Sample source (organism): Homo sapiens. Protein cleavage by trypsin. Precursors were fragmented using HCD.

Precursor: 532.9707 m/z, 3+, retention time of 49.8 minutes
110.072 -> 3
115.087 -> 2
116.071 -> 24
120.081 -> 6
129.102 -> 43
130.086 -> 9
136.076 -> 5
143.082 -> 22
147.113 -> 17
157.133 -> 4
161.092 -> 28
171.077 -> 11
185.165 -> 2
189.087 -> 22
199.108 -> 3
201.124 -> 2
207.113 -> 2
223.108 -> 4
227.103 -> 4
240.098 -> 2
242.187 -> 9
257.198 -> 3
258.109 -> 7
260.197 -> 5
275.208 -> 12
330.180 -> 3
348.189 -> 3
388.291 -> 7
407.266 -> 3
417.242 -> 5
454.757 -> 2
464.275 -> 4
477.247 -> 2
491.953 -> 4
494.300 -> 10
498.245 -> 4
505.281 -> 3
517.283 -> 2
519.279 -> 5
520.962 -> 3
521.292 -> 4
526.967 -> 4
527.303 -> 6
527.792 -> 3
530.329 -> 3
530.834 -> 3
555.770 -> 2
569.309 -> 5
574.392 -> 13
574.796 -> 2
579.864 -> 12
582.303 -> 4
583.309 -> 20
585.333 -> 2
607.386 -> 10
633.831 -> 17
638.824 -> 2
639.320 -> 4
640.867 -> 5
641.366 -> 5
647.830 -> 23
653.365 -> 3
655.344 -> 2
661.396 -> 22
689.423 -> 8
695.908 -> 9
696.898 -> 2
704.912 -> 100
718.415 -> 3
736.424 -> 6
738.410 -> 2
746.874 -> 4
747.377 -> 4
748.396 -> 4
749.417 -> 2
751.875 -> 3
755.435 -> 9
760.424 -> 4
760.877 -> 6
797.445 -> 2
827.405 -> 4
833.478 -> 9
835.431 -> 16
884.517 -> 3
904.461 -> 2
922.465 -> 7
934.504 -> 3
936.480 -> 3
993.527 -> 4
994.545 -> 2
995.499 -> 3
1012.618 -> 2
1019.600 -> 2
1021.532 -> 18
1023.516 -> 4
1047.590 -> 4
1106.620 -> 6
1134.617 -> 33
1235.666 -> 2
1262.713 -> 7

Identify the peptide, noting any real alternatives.
* STSYVRTLDSVLKK (99%)

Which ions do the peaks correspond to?
mz,ion
129.102,y1-18
130.086,y1-17
136.076,immonium Y
147.113,y1
161.092,a2
171.077,b2-18
189.087,b2
257.198,y2-18
258.109,b3-18
275.208,y2
388.291,y3
526.967,precursor-18(3+)
527.303,precursor-18(3+) iso1
530.329,y9(2+)
530.834,y9(2+) iso1
555.770,b10(2+)
574.392,y5
579.864,y10(2+)
661.396,y11(2+)
689.423,y6
695.908,y12-18(2+)
704.912,y12(2+)
755.435,y13(2+)
1023.516,b9